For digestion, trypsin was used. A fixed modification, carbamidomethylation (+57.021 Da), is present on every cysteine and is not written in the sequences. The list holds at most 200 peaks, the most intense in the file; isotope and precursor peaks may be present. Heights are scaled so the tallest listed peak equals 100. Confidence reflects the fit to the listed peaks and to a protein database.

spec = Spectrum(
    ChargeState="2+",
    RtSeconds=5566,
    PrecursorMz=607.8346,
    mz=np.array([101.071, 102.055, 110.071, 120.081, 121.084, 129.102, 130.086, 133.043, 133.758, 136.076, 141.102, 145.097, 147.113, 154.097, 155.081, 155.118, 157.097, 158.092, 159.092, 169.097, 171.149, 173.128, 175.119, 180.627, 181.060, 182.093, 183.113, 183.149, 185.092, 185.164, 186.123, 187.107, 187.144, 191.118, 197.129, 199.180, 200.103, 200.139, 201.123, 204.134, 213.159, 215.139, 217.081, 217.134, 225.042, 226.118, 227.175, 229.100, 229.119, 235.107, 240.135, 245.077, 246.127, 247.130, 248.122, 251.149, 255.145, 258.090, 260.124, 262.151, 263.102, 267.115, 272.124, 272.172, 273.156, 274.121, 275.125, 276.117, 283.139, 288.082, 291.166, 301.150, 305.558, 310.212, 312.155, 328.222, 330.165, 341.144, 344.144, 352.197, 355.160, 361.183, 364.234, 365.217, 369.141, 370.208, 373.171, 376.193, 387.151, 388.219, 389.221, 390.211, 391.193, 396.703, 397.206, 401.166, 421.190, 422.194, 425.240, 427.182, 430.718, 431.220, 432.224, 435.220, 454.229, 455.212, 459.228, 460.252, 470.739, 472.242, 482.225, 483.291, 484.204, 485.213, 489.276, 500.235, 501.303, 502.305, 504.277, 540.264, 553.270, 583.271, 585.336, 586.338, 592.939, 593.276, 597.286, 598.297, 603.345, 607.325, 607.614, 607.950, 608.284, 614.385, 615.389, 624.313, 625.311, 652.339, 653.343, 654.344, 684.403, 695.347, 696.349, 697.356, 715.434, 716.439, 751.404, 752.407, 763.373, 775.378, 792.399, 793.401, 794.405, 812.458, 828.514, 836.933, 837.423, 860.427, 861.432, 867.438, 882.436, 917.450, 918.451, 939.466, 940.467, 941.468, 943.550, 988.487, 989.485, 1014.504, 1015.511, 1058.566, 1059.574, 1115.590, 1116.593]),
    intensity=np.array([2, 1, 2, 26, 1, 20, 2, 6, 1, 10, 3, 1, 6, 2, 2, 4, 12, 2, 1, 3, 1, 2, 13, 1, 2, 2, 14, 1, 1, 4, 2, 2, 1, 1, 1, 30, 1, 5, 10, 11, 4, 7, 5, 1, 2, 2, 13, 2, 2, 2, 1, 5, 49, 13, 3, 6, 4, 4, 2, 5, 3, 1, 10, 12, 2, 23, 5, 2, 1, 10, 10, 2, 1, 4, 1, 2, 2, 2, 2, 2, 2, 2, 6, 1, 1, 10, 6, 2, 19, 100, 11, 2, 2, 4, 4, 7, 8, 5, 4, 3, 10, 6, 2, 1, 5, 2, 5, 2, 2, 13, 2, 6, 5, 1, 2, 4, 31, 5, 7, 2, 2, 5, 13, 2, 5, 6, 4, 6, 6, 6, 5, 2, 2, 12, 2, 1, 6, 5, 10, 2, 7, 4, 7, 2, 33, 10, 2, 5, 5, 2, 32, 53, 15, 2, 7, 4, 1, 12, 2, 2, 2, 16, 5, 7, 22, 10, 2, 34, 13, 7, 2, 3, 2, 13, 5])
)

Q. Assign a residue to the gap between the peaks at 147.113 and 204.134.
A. Observed difference: 57.021. Matching residue: glycine (G). Residue mass: 57.021.

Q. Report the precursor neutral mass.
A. Take the m/z, subtract 1.00728, multiply what remains by 2, and you get 1213.655 Da.

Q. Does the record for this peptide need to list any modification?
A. No modification to report.

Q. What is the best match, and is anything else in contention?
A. VGDDITILPSGK
Chance of being right: 99%

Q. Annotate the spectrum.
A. {"129.102": "a2+", "130.086": "y1-NH3+", "147.113": "y1+", "157.097": "b2+", "186.123": "y2-H2O+", "187.107": "y2-NH3+", "204.134": "y2+", "272.124": "b3+", "273.156": "y3-H2O+", "288.082": "internal GDD", "291.166": "y3+", "310.212": "internal ITI-H2O", "312.155": "internal DIT-H2O", "328.222": "internal ITI", "330.165": "internal DIT", "344.144": "internal DDI", "369.141": "b4-H2O+", "370.208": "y4-H2O+", "387.151": "b4+", "388.219": "y4+", "389.221": "y4+ isotope", "401.166": "internal GDDI", "472.242": "a5+", "482.225": "b5-H2O+", "483.291": "y5-H2O+", "500.235": "b5+", "501.303": "y5+", "502.305": "y5+ isotope", "583.271": "b6-H2O+", "614.385": "y6+", "615.389": "y6+ isotope", "696.349": "b7-H2O+", "697.356": "b7-H2O+ isotope", "715.434": "y7+", "716.439": "y7+ isotope", "828.514": "y8+", "943.550": "y9+", "1058.566": "y10+", "1059.574": "y10+ isotope", "1115.590": "y11+", "1116.593": "y11+ isotope"}

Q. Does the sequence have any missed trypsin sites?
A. None present.